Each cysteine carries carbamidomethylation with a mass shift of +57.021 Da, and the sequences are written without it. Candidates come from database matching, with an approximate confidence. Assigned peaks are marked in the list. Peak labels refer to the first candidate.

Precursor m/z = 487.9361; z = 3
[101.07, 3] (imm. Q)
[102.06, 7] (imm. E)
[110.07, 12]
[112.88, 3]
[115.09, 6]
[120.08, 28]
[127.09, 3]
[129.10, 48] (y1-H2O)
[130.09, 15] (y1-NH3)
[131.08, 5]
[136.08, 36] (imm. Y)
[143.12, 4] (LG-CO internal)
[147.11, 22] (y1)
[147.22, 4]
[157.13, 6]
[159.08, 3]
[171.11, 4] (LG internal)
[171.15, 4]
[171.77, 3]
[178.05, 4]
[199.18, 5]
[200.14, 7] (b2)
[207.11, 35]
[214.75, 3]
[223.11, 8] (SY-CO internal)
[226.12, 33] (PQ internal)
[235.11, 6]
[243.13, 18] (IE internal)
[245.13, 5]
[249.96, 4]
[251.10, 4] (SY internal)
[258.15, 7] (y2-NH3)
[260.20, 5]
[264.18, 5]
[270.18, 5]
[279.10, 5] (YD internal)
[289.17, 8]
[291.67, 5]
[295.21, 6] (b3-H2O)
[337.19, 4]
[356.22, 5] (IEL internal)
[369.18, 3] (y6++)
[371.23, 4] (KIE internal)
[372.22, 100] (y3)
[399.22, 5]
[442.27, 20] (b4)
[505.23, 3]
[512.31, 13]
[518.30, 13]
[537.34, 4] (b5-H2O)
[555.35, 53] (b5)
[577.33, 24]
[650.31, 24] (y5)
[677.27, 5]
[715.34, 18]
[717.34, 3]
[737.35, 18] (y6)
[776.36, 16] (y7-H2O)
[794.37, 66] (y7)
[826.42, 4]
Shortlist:
#1 AKIELLGSYDPQK (prob. 0.99)
Modifications: none | Chemical formula: C66H108N16O21 | Mass error: -0.7 ppm | Explained intensity: 68% | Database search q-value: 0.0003 | From protein: Low molecular weight phosphotyrosine protein phosphatase (Acp1, Q9D358) | Taxon: Mus musculus | Order not shown by the fragments: A1-K2, I3-E4, Y9-D10, P11-Q12

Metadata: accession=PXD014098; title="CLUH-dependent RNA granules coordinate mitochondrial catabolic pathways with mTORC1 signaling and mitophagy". The specimen is from Mus musculus. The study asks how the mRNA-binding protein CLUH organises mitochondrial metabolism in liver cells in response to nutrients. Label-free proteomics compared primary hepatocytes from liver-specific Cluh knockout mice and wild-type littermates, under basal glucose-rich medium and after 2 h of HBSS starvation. Sample conditions: material: primary hepatocytes; genotype: liver-specific Cluh knockout. Enzyme used for proteolysis: trypsin. The instrument in this experiment was Q Exactive; ions were fragmented by HCD.